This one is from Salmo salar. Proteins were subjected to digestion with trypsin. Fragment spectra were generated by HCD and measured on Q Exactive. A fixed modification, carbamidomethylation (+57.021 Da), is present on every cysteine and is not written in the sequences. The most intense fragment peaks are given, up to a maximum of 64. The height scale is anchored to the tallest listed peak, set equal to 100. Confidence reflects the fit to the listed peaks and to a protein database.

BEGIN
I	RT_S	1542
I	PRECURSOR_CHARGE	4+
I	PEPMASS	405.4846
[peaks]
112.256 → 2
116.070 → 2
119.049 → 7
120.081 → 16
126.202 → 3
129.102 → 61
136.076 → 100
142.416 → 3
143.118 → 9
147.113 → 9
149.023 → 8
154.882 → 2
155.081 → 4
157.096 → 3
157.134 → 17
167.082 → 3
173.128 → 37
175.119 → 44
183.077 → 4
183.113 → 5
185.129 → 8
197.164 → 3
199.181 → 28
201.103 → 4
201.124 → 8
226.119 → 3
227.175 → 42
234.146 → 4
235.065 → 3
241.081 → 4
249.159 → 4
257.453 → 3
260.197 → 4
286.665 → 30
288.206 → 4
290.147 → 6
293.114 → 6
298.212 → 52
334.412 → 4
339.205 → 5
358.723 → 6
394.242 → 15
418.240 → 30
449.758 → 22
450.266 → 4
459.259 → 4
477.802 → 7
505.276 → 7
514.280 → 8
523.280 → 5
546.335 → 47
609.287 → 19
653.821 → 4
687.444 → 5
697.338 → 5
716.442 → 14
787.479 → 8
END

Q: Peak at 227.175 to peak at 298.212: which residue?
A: The separation is 71.037, consistent with alanine (A) at residue mass 71.037.

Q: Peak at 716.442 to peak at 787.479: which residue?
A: Difference 71.037, in line with alanine (A) (residue mass 71.037).

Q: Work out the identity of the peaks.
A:
175.119: y1
290.147: y2
418.240: y3
546.335: y4
716.442: y6
358.723: y6^2
787.479: y7
394.242: y7^2
523.280: y9^2
227.175: b2
298.212: b3
449.758: y8-18^2
514.280: y9-18^2
199.181: a2
157.134: internal IA-28
185.129: internal IA
293.114: internal YE
136.076: Y immonium

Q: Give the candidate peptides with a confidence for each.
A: IIALYEEAGIKKDR
P(correct): 99%